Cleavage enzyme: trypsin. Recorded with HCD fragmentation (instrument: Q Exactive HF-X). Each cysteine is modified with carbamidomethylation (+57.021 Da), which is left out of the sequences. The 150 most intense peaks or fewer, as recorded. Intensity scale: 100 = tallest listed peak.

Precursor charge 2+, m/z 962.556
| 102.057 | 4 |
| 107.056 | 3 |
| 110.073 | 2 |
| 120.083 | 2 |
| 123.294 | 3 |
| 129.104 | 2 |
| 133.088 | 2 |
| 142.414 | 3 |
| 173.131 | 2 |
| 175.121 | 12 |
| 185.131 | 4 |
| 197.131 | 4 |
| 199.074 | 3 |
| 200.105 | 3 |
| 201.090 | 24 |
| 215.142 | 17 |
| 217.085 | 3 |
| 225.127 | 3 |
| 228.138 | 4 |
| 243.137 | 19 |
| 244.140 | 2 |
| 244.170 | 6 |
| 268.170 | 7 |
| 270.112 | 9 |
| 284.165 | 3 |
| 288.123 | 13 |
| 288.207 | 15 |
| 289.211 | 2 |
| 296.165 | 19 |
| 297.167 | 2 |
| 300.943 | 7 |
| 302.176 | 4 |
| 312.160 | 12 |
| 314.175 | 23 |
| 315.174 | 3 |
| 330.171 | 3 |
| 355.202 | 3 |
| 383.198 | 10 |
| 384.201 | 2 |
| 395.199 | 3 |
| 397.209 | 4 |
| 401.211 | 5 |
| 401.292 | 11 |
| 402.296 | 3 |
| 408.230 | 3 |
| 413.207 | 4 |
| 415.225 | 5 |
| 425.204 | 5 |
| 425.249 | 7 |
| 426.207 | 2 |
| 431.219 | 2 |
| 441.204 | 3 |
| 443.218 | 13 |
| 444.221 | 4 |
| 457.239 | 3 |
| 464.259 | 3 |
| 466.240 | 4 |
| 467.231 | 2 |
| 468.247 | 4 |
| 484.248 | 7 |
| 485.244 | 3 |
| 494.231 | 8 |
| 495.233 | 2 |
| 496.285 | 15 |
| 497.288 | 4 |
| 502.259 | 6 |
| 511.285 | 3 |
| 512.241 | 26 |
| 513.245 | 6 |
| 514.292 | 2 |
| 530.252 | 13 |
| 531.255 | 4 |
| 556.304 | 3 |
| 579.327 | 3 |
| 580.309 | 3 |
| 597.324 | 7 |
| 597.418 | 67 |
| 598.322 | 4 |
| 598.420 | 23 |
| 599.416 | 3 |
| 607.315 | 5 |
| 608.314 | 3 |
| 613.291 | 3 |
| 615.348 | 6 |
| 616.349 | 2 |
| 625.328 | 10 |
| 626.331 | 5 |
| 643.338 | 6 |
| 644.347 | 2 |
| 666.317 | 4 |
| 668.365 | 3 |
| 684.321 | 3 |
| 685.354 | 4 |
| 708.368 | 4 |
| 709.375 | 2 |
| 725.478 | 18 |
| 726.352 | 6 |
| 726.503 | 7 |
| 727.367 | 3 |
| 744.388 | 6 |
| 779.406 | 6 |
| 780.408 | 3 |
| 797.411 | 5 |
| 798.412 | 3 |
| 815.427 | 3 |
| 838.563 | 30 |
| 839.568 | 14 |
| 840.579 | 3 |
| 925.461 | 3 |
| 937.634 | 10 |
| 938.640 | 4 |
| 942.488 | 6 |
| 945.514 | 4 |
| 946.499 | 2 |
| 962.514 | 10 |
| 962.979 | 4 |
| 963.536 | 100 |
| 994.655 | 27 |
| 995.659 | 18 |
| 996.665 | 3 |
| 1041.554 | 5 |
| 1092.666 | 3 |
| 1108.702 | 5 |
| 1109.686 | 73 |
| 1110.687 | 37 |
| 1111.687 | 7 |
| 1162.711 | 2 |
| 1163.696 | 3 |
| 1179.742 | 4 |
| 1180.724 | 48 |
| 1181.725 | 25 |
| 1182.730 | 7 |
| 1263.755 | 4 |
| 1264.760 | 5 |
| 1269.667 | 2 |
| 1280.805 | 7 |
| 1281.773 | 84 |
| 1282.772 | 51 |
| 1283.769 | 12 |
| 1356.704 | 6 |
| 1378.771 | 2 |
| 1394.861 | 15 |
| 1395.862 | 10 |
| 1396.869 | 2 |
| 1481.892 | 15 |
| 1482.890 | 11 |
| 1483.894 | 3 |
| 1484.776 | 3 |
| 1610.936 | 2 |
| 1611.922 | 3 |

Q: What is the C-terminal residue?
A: R, that is, arginine.

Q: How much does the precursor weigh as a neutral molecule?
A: Using (m/z − 1.00728) × 2, the mass is 1923.097 Da.

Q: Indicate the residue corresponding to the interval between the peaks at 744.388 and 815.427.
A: Observed 71.039, residue mass 71.037, matched to alanine (A).

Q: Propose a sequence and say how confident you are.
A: ELAESITAN(deam)GVLQPVILR
Confidence: high, 99%
Other possibilities: none

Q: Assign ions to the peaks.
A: y1 at 175.121 | y2 at 288.207 | y3 at 401.292 | y5 at 597.418 | y6 at 725.478 | y7 at 838.563 | y8 at 937.634 | y9 at 994.655 | y10 at 1109.686 | y11 at 1180.724 | y12 at 1281.773 | y13 at 1394.861 | y14 at 1481.892 | y15 at 1610.936 | b2 at 243.137 | b3 at 314.175 | b4 at 443.218 | b5 at 530.252 | b6 at 643.338 | b7 at 744.388 | b8 at 815.427 | y10-17 at 1092.666 | y11-17 at 1163.696 | y12-18 at 1263.755 | b2-18 at 225.127 | b3-18 at 296.165 | b5-18 at 512.241 | b6-18 at 625.328 | b8-18 at 797.411 | a1 at 102.057 | a2 at 215.142 | a4 at 415.225 | a5 at 502.259 | a6 at 615.348 | internal LA at 185.131 | internal PV at 197.131 | internal ES-18 at 199.074 | internal AE at 201.090 | internal ES at 217.085 | internal AES-18 at 270.112 | internal SIT-18 at 284.165 | internal AES at 288.123 | internal SIT at 302.176 | internal ESI-18 at 312.160 | internal ESI at 330.171 | internal LAES at 401.211 | internal ESIT at 431.219 | b2+i at 244.140 | y2+i at 289.211 | b3-18+i at 297.167 | y3+i at 402.296 | b4+i at 444.221 | b5-18+i at 513.245 | b5+i at 531.255 | y5+i at 598.420 | a6+i at 616.349 | b6-18+i at 626.331 | b6+i at 644.347 | b8-18+i at 798.412 | y7+i at 839.568 | y8+i at 938.640 | y9+i at 995.659 | y9+2i at 996.665 | y10+i at 1110.687 | y10+2i at 1111.687 | y11+i at 1181.725 | y11+2i at 1182.730 | y12-18+i at 1264.760 | y12+i at 1282.772 | y12+2i at 1283.769 | y13+i at 1395.862 | y13+2i at 1396.869 | y14+i at 1482.890 | y14+2i at 1483.894

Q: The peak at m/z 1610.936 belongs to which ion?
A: m/z 1610.936, ion y15, the last 15 residues (ESITANGVLQPVILR), charge 1+.

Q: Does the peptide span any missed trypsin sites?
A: None present.

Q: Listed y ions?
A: y1, y2, y3, y5, y6, y7, y8, y9, y10, y11, y12, y13, y14 and y15.

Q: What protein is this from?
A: Chromosome partitioning protein ParB (parB, A0A1D2LMS2, Brochothrix thermosphacta), residues 50 to 67.